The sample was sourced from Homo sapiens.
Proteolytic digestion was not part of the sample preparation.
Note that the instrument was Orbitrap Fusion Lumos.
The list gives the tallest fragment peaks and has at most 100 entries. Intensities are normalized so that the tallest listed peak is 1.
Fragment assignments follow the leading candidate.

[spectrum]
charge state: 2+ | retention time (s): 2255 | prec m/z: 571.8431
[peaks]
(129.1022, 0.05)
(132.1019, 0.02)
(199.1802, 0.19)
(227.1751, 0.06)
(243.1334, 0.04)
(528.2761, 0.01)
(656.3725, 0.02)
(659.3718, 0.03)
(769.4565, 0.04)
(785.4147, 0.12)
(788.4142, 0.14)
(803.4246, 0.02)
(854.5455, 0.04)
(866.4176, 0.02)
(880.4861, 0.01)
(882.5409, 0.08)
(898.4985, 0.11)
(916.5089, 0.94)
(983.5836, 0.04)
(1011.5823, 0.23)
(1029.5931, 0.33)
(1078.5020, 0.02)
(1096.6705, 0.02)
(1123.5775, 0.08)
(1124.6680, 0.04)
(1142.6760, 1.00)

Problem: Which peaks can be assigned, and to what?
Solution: 132.1019 = y(1), 199.1802 = a(2), 227.1751 = b(2), 243.1334 = y(2)-H2O, 528.2761 = EREL internal, 659.3718 = y(5), 769.4565 = b(6), 788.4142 = y(6), 854.5455 = a(7), 882.5409 = b(7), 898.4985 = y(7)-H2O, 916.5089 = y(7), 983.5836 = a(8), 1011.5823 = b(8), 1029.5931 = y(8), 1142.6760 = precursor

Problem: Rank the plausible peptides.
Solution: IIKERELEL
Estimated probability: 99%

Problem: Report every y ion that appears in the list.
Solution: y1, y5, y6, y7 and y8.

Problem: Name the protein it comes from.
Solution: Spectrin alpha chain, non-erythrocytic 1 (SPTAN1, Q13813), residues 2185 to 2193.

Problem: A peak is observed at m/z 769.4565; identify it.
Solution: Ion: b(6). m/z: 769.4565. Corresponds to the first 6 residues (IIKERE), charge 1+.